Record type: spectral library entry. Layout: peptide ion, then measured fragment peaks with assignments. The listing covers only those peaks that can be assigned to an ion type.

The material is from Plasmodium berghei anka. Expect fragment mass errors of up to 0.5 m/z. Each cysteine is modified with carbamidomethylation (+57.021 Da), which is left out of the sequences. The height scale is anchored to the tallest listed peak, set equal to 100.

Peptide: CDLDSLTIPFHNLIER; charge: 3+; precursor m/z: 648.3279
(175.15 6) "y1"
(276.06 22) "b2"
(389.13 8) "b3"
(391.24 11) "y6^2+"
(399.15 12) "y3-18"
(417.16 8) "y3"
(512.24 6) "y4-18"
(513.21 27) "y8^2+ or y4-17"
(620.27 18) "y10^2+"
(644.30 10) "y5"
(720.29 9) "y12^2+"
(777.89 7) "y13^2+"
(781.32 15) "y6"
(787.20 5) "b7-18"
(834.45 6) "y14^2+"
(928.37 12) "y7"
(1025.43 100) "y8"
(1026.42 27) "y8 isotope"
(1138.51 6) "y9"
(1239.49 8) "y10"
Estimated confidence: almost certain

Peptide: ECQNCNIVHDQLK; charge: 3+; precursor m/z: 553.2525
(147.13 44) "y1"
(320.74 28) "y5^2+"
(370.22 27) "y6^2+ or y3-18"
(371.12 28) "y3-17"
(388.20 30) "y3"
(483.95 24) "y8^2+"
(503.29 49) "y4"
(563.92 31) "y9^2+"
(620.67 27) "y10^2+"
(640.27 100) "y5"
(641.26 30) "y5 isotope"
(739.31 83) "y6"
(740.34 30) "y6 isotope"
(852.37 21) "y7"
(966.44 26) "y8"
Estimated confidence: almost certain